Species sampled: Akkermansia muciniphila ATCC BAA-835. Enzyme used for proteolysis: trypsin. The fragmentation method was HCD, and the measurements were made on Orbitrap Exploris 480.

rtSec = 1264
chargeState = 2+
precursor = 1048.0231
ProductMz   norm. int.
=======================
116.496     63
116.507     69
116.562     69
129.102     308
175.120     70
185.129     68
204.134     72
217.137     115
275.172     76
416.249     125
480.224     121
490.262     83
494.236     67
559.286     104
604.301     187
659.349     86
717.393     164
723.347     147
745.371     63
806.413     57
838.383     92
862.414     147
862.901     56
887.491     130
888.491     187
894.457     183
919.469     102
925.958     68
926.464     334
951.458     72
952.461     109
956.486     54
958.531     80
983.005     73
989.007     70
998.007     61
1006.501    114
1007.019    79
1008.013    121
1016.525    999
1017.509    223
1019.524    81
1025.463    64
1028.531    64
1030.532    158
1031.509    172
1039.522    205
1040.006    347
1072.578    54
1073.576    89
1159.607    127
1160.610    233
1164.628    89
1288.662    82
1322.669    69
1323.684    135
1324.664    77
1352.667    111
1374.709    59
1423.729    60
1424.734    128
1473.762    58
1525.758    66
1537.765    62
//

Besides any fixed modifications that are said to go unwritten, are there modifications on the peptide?
No reportable modification.

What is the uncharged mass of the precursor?
2094.032 Da, i.e. (m/z − 1.00728) × 2.

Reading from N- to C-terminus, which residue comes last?
K, that is, lysine.

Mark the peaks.
- 204.134: y2 +GK
- 275.172: y3 +A
- 490.262: y5 +NT
- 604.301: y6 +N
- 717.393: y7 +I
- 887.491: y9 +GL
- 958.531: y10 +A
- 1072.578: y11 +N
- 1159.607: y12 +S
- 1322.669: y13 +Y
- 1423.729: y14 +T
- 185.129: b2 +IA
- 129.102: y1-H2O
- 1039.522: p-NH3 2+

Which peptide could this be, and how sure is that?
IAANSNTTYSNAGLINNTAGK (prob. 99%)

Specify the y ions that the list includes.
y2, y3, y5, y6, y7, y9, y10, y11, y12, y13 and y14.

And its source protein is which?
Anaerobic ribonucleoside-triphosphate reductase (Amuc_0862, B2UQG0), residues 119 to 139.

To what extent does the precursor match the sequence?
Theoretical m/z 1048.0244; mass error -1.2 ppm.

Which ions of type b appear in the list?
b2.